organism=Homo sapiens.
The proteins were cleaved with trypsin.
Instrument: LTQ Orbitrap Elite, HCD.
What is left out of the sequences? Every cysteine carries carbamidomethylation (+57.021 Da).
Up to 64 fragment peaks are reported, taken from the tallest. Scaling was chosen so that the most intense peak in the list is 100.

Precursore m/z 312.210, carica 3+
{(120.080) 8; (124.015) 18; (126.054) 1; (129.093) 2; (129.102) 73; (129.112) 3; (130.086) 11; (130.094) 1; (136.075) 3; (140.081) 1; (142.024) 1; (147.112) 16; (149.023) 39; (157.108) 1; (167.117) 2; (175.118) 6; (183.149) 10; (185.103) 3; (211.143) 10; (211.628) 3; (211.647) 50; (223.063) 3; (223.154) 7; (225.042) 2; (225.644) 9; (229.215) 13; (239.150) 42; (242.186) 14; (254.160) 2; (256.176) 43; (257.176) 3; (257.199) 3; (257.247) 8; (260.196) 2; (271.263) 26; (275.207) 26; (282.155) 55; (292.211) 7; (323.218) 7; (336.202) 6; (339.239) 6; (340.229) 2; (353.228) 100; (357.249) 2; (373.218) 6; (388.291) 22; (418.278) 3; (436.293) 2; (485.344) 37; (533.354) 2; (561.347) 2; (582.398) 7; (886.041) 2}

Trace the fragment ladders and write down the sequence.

From precursor m/z 312.210 and charge 3+, the neutral mass comes to 933.608 Da.

y ladder (C-terminus first), start = water + proton (19.018):
y1 147.112: +128.094 = K
y2 275.207: +128.095 = K
y3 388.291: +113.084 = L/I
y4 485.344: +97.053 = P
y5 582.398: +97.054 = P
Step from the final y ion to the whole peptide (MH+): 352.22 = a gap of unknown composition

Beginning at a proton (1.007), read the b ions from the N-terminus:
b2 256.176: +255.169 = possibly R + V
b3 353.228: +97.052 = P

Reading, N- to C-terminus: {255.169}PPPLKK (unresolved stretches are given as masses). L stands for leucine or isoleucine, which have the same mass.

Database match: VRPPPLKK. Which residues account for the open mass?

255.169 Da is VR, whose residues add up to 255.170.
Its calculated mass is 933.612 Da, and the precursor gives 933.608.

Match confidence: high, 99%
What each peak is:
* 353.228 = b3
* 129.102 = y1-H2O
* 256.176 = b2
* 239.150 = b2-NH3
* 485.344 = y4
* 275.207 = y2
* 388.291 = y3
* 147.112 = y1
* 242.186 = int LK
* 130.086 = y1-NH3
* 183.149 = int PL-CO
* 211.143 = int PL
* 225.644 = b4++
* 120.080 = b2-NH3++
* 582.398 = y5
* 336.202 = b3-NH3
* 339.239 = int PLK
* 418.278 = y7++
* 129.112 = Imm-R
* 340.229 = y6++
* 254.160 = int RP
* 436.293 = int PPLK